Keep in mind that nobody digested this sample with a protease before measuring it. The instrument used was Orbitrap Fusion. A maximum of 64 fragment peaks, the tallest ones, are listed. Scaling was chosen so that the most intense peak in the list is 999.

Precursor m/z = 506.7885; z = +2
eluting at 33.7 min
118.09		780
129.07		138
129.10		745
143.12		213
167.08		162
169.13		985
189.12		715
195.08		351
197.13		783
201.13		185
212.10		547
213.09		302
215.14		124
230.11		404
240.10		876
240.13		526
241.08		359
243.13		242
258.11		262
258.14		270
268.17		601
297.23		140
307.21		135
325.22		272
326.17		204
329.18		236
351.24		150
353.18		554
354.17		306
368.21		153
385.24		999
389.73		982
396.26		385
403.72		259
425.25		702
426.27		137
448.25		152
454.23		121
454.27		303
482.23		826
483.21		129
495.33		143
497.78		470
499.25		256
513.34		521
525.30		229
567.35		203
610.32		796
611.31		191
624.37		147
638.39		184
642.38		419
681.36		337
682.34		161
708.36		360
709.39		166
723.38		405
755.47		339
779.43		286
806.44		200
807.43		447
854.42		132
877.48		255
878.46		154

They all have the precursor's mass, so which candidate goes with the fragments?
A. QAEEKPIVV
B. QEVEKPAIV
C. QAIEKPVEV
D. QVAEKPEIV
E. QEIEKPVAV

E: QEIEKPVAV.

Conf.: firm
Annotation: 385.24 is y4+ | 169.13 is int(PV-CO) | 240.10 is b2-H2O+ | 482.23 is b4-H2O+ | 610.32 is b5-H2O+ | 197.13 is int(PV) | 118.09 is y1+ | 189.12 is y2+ | 268.17 is int(PVA) | 353.18 is b3-H2O+ | 240.13 is int(EK-H2O) | 513.34 is y5+ | 497.78 is precursor-H2O++ | 807.43 is b7-NH3+ | 642.38 is y6+ | 230.11 is a2+ | 396.26 is int(KPVA) | 708.36 is b6-NH3+ | 241.08 is b2-NH3+ | 755.47 is y7+ | 354.17 is b3-NH3+ | 454.27 is int(EKPV) | 325.22 is int(KPV) | 258.14 is int(EK) | 258.11 is b2+ | 403.72 is b7-H2O++ | 877.48 is b8-H2O+ | 243.13 is int(EI) | 806.44 is b7-H2O+ | 611.31 is b5-NH3+ | 878.46 is b8-NH3+ | 448.25 is b8++ | 624.37 is y6-H2O+ | 483.21 is b4-NH3+ | 215.14 is int(EI-CO)